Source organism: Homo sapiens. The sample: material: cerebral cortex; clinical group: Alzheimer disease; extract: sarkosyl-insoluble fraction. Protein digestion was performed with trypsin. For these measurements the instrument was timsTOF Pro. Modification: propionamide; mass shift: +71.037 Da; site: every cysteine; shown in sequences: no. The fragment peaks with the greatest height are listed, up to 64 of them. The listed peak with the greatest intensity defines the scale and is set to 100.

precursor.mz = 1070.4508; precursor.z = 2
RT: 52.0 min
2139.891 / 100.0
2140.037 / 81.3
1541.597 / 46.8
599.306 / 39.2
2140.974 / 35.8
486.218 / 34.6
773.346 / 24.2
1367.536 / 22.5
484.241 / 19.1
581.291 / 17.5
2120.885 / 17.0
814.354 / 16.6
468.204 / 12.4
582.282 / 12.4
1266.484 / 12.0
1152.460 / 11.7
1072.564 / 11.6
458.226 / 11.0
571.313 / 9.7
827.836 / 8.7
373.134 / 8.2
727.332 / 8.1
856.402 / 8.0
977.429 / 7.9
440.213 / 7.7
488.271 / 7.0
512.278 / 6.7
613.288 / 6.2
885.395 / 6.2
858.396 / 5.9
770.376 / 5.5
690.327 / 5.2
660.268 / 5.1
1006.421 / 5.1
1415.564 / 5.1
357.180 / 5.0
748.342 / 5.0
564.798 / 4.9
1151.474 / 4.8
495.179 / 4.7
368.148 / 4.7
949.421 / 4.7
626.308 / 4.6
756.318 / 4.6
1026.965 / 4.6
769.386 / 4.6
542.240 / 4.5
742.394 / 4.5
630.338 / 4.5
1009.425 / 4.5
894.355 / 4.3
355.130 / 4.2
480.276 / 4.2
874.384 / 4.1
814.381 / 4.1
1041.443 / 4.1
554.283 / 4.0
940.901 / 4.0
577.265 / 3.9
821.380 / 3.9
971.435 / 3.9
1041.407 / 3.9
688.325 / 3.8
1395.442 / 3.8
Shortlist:
1. EDQLLCTDCYSNEYSSK [0.99]
Modifications: only the fixed ones
Molecular formula: C88H134N22O36S2
Calculated mass: 2138.8773 Da
Matched intensity: 56%
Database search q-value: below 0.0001
Protein: Four and a half LIM domains protein 2 (FHL2, Q14192)
Position in protein: 84-100
Species: Homo sapiens
Order taken from the database: E1-Q3, Y14-K17
Explained peaks:
* 484.241 = y(4)
* 613.288 = y(5)
* 727.332 = y(6)
* 814.354 = y(7)
* 977.429 = y(8)
* 1151.474 = y(9)
* 1266.484 = y(10)
* 1367.536 = y(11)
* 1541.597 = y(12)
* 827.836 = y(13)++
* 373.134 = b(3)
* 486.218 = b(4)
* 599.306 = b(5)
* 773.346 = b(6)
* 874.384 = b(7)
* 355.130 = b(3)-H2O
* 468.204 = b(4)-H2O
* 581.291 = b(5)-H2O
* 582.282 = b(5)-NH3
* 756.318 = b(6)-NH3
* 856.402 = b(7)-H2O
* 458.226 = a(4)
* 2139.891 = prec